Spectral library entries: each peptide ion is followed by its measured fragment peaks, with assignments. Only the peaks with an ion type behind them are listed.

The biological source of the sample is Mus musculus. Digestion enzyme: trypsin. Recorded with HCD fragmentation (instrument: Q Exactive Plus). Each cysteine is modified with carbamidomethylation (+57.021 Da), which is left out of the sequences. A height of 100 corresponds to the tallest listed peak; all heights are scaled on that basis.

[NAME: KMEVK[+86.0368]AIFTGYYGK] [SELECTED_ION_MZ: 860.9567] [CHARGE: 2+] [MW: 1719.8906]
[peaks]
101.107 : 11 a1
120.081 : 21 Imm-F
129.103 : 100 y1-H2O
130.086 : 14 y1-NH3
136.076 : 84 Imm-Y
147.113 : 27 y1
186.124 : 19 y2-H2O
187.108 : 9 y2-NH3
204.135 : 79 y2
260.144 : 12 b2
261.091 : 18 internal ME
286.177 : 17 internal K[+86.0368]A
314.209 : 9 internal VK[+86.0368]
322.141 : 10 internal TGY
367.199 : 68 y3
371.178 : 15 b3-H2O
389.186 : 22 b3
399.263 : 19 internal K[+86.0368]AI
425.240 : 15 internal EVK[+86.0368]-H2O
443.250 : 13 internal EVK[+86.0368]
460.259 : 17 a4
488.253 : 11 b4
530.261 : 12 y4
587.284 : 36 y5
674.397 : 12 a5
688.336 : 33 y6
702.393 : 15 b5
773.429 : 12 b6
835.399 : 53 y7
886.510 : 22 b7
948.489 : 30 y8
1019.520 : 27 y9
1033.579 : 8 b8
1191.635 : 13 b10
1233.656 : 26 y10
1332.713 : 13 y11
Assignment confidence: 90%

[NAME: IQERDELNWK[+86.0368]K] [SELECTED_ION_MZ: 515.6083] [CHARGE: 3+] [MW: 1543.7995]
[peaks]
129.103 : 42 y1-H2O
130.087 : 48 y1-NH3
147.113 : 52 y1
159.092 : 84 Imm-W
225.124 : 12 b2-NH3
242.151 : 21 b2
343.236 : 15 y2-H2O
361.245 : 100 y2
386.189 : 7 b6++
414.209 : 6 internal QER
529.238 : 15 internal QERD
530.223 : 15 internal ERDE
547.326 : 35 y3
587.818 : 12 y8++
642.323 : 11 b5
643.334 : 20 y9-H2O++
652.337 : 43 y9++
661.367 : 31 y4
707.362 : 13 y10-H2O++
707.857 : 59 y10-NH3++
716.367 : 83 y10++
743.370 : 28 a6
771.365 : 71 b6
774.456 : 15 y5
884.458 : 13 b7
998.494 : 10 b8
Assignment confidence: 90%

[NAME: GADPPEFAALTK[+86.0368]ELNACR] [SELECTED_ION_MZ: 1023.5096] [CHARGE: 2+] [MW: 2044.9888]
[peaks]
101.071 : 10 a2
120.081 : 14 Imm-F
129.066 : 10 b2
175.119 : 28 y1
195.113 : 11 internal PP
199.108 : 13 internal PE-CO
227.103 : 25 internal PE
244.094 : 17 b3
318.124 : 14 y2-NH3
324.156 : 46 internal PPE
335.151 : 11 y2
341.147 : 13 b4
374.172 : 21 internal PEF
406.193 : 9 y3
439.185 : 11 internal DPPE
471.226 : 16 internal PPEF
503.199 : 12 y4-NH3
516.244 : 12 internal PEFAA
520.231 : 27 y4
542.266 : 25 internal PPEFA
633.316 : 34 y5
714.312 : 22 b7
762.359 : 41 y6
785.347 : 16 b8
893.456 : 13 y15-NH3++
901.964 : 99 y15++
976.486 : 36 y7
1077.531 : 73 y8
1173.595 : 10 y9-NH3
1190.626 : 72 y9
1261.659 : 100 y10
1332.696 : 84 y11
1479.749 : 40 y12
1608.800 : 10 y13
Assignment confidence: 90%

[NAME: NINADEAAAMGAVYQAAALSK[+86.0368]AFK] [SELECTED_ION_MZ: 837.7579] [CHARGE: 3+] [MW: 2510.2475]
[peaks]
101.071 : 6 Imm-Q
104.053 : 20 Imm-M
120.081 : 10 Imm-F
129.103 : 13 y1-H2O
130.086 : 8 y1-NH3
136.076 : 96 Imm-Y
147.113 : 18 y1
183.113 : 9 y3++
186.089 : 8 internal NA
200.104 : 11 internal QA
200.140 : 100 a2
228.134 : 41 b2
245.079 : 8 internal DE
260.109 : 17 internal AMG
271.143 : 9 internal QAA
284.162 : 6 internal SK[+86.0368]-H2O
292.129 : 34 internal YQ
294.182 : 22 y2
302.173 : 12 internal SK[+86.0368]
325.151 : 11 b3-NH3
342.182 : 16 b3
355.201 : 9 internal SK[+86.0368]A-H2O
363.167 : 11 internal YQA
365.221 : 24 y3
373.209 : 17 internal SK[+86.0368]A
387.154 : 10 internal ADEA
391.201 : 7 internal VYQ
413.215 : 7 b4
486.295 : 7 internal ALSK[+86.0368]
551.823 : 9 y10-H2O++
579.349 : 30 y4
657.288 : 6 b6
666.384 : 57 y5
711.302 : 7 b7-NH3
728.328 : 12 b7
779.469 : 34 y6
782.335 : 15 b8-NH3
799.363 : 27 b8
850.507 : 36 y7
853.372 : 19 b9-NH3
870.402 : 31 b9
921.541 : 55 y8
992.580 : 69 y9
1058.459 : 9 b11
1085.554 : 7 y21++
1102.616 : 10 y10-H2O
1103.615 : 21 y10-NH3
1120.633 : 27 y10
1129.500 : 9 b12
1283.702 : 28 y11
1510.829 : 8 y14
Assignment confidence: 90%